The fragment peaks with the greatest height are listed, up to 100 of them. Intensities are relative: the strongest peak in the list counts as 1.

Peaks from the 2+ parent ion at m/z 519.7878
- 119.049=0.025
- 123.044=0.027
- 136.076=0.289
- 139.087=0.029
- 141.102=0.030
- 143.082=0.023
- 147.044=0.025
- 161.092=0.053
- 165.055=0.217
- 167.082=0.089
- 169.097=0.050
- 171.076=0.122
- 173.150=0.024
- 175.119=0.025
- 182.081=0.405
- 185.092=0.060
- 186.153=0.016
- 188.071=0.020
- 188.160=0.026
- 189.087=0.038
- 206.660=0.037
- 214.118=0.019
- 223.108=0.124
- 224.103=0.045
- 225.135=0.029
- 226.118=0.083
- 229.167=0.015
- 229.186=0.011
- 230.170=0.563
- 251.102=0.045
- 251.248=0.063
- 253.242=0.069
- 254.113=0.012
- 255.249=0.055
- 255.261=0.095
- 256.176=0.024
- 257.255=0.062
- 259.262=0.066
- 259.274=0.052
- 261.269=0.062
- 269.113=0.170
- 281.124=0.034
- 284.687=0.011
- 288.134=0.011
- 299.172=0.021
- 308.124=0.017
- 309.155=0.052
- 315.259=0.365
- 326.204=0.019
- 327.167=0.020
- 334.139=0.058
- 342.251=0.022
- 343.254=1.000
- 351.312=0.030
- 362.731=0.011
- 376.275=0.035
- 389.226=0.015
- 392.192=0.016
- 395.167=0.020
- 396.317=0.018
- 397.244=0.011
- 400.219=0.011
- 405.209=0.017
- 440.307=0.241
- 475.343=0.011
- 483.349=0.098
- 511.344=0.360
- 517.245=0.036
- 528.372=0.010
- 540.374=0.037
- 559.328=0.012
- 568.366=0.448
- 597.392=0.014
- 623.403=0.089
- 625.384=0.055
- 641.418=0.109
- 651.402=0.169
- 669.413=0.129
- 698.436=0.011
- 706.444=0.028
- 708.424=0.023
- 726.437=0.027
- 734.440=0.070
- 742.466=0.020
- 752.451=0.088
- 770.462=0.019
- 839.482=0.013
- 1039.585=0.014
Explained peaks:
182.08 y1
269.11 y2
343.25 b1
440.31 b2
511.34 b3
568.37 b4
669.41 b5
770.46 b6
251.10 y2-H2O
651.40 b5-H2O
752.45 b6-H2O
839.48 b7-H2O
315.26 a1
483.35 a3
540.37 a4
641.42 a5
742.47 a6
141.10 internal-PA-CO
161.09 internal-TS-CO
169.10 internal-PA
171.08 internal-TS-H2O
189.09 internal-TS
226.12 internal-PAG
327.17 internal-PAGT
136.08 imm Y
230.17 cleaved tag
Putative IDs:
- (+229.16)-IPAGTTSY, low, 50%
- (+229.16)-LPAGTTSY, low, 50%

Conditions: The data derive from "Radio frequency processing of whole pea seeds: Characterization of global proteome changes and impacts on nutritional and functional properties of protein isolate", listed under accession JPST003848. Species sampled: Lathyrus oleraceus subsp. oleraceus. Sample details: material: seed protein isolate. enzyme=trypsin. The mass spectrometer used for acquisition was Q Exactive.